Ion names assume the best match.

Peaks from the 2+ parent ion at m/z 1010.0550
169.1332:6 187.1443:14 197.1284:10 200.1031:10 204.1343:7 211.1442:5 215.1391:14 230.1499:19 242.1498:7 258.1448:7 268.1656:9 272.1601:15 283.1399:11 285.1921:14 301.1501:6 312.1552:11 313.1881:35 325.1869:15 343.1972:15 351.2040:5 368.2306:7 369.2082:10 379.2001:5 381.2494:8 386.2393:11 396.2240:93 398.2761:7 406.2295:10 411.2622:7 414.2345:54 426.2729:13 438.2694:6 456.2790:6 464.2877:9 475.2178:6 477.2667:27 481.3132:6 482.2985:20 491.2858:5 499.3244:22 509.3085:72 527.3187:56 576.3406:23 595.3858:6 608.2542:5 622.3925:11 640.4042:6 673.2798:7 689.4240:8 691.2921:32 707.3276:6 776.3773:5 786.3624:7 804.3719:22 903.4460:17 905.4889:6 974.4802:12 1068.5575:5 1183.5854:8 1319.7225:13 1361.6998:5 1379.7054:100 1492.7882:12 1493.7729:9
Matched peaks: no assignments
Top hit: unassigned
Measured neutral mass: 2018.095 Da

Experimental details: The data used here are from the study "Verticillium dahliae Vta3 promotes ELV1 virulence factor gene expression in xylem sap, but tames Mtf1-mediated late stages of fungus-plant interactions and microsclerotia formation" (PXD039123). The analysed material came from Verticillium dahliae JR2. Sample conditions: strain: JR2; material: mycelium; medium: potato dextrose medium; time: 5 days growth; extract: GFP-Trap pull-down eluate. Digested with trypsin. Instrument used: Q Exactive HF. These are deconvoluted peaks, so an ion of higher charge, the precursor included, can appear at its 1+ m/z.